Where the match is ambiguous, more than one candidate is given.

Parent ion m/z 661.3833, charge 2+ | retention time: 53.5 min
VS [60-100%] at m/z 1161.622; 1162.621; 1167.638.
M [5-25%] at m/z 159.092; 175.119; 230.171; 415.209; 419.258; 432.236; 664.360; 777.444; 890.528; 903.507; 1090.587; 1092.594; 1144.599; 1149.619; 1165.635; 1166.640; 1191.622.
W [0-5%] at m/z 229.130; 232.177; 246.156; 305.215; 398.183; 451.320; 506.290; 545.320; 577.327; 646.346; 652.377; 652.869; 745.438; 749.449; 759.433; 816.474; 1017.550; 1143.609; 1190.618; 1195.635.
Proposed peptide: [+304.2071]-NSASLIWAR 99%
Modifications: a TMTpro tag on the N-terminus
Precursor error: +3.5 ppm
Bond coverage: 8 of 8
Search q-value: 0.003
From protein: Titin (Ttn, A2ASS6)
Location: 20993-21001
Organism: Mus musculus
Peaks accounted for: y1 +R 175.119 | y2 +A 246.156 | y3 +W 432.236 | y4 +I 545.320 | y6 +SL 745.438 | y7 +A 816.474 | y8 +S 903.507 | b1 +[+304.2071]-N 419.258 | b2 +S 506.290 | b3 +A 577.327 | b4 +S 664.360 | b5 +L 777.444 | b6 +I 890.528 | y2-NH3 229.130 | y3-NH3 415.209 | b4-H2O 646.346 | b5-H2O 759.433 | a5 749.449 | prec-H2O++ 652.377 | prec-NH3++ 652.869 | immonium W 159.092 | intact tag 305.215

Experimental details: Sample species: Mus musculus. Recorded for this sample: material: heart. Peptides were produced with trypsin as the protease. Fragmentation by HCD; spectra measured on Orbitrap Fusion Lumos.